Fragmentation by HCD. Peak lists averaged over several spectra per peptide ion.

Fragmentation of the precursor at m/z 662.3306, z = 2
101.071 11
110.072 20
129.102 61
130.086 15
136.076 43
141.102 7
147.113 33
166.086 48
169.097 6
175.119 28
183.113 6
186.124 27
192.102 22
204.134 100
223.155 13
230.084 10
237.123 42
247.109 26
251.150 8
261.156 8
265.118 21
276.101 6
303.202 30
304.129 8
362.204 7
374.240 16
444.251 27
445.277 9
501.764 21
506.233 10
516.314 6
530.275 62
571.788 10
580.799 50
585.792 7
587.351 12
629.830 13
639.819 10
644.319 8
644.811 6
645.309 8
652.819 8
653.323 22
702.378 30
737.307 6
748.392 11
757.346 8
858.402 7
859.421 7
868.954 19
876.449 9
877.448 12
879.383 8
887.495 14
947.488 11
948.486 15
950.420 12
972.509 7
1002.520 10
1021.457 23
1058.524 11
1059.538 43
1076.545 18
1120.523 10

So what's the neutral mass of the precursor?
Using (m/z − 1.00728) × 2, the mass is 1322.647 Da.

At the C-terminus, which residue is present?
K, lysine.

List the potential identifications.
YTGNK(cm)DAAAAVGK
Assignment confidence: firm

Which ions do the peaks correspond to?
147.113 y1; 204.134 y2; 303.202 y3; 374.240 y4; 445.277 y5; 516.314 y6; 587.351 y7; 702.378 y8; 1002.520 y10; 501.764 y10^2+; 1059.538 y11; 530.275 y11^2+; 580.799 y12^2+; 265.118 b2; 737.307 b6; 879.383 b8; 950.420 b9; 1021.457 b10; 1120.523 b11; 129.102 y1-H2O; 130.086 y1-NH3; 186.124 y2-H2O; 571.788 y12-H2O^2+; 247.109 b2-H2O; 304.129 b3-H2O; 237.123 a2; 653.323 precursor-H2O^2+; 136.076 Y immonium

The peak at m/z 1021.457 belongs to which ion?
m/z 1021.457, ion b10, the first 10 residues (YTGNKDAAAA), charge 1+.